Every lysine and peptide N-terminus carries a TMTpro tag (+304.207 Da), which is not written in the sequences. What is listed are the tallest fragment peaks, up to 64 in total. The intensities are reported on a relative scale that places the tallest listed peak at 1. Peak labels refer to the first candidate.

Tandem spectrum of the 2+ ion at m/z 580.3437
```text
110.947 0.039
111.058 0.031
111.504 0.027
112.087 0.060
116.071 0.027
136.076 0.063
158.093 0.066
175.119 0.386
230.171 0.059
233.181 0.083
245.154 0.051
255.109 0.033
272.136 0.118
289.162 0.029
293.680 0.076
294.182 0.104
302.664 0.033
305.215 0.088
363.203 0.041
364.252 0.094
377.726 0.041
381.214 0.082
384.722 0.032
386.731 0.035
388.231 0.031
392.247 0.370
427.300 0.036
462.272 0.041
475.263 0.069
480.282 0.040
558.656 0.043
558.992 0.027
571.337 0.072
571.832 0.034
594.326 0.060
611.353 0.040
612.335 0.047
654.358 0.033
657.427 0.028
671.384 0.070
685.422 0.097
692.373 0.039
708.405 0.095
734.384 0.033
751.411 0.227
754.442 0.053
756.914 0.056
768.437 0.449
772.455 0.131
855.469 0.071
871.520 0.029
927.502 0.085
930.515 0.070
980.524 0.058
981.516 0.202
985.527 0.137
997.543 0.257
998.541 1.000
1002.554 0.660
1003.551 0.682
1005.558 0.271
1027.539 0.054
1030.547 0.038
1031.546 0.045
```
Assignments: imm R-NH3 (112.087), y1-NH3 (158.093), y1 (175.119), y2-NH3 (272.136), y2 (289.162), internal PPV (294.182), cleaved tag (305.215), a1 (364.252), internal PPVS (381.214), y7 2+ (384.722), y3 (388.231), b1 (392.247), y4 (475.263), internal PPVSV (480.282), parent-H2O 2+ (571.337), parent-NH3 2+ (571.832), internal PPVSVN (594.326), y6-NH3 (654.358), a4 (657.427), y6 (671.384), b4 (685.422), y7-NH3 (751.411), b5-H2O (754.442), y7 (768.437), b5 (772.455), b6 (871.520)
Hits:
- SPPVSVNR (99%)
Modifications: only the fixed ones
Mass error: +4.0 ppm
Matched intensity: 38%
Bond coverage: 6 of 7
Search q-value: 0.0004
Protein: Treacle protein (Tcof1, O08784)
Residues: 843-850
Species: Mus musculus
Measured neutral mass: 1158.673 Da

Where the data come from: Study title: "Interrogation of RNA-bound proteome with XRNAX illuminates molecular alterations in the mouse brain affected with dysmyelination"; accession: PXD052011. Source species: Mus musculus. Trizol phase separation; XRNAX interphase extraction after 254 nm UV crosslinking, silica purification, RNase A; trypsin digestion, on-column TMT labelling, high-pH fractionation; nano-LC PepMap C18, Q Exactive HF-X, HCD, data-dependent acquisition. The sample: material: whole brain. The digestion used trypsin. Spectra were recorded on Q Exactive HF-X using HCD fragmentation.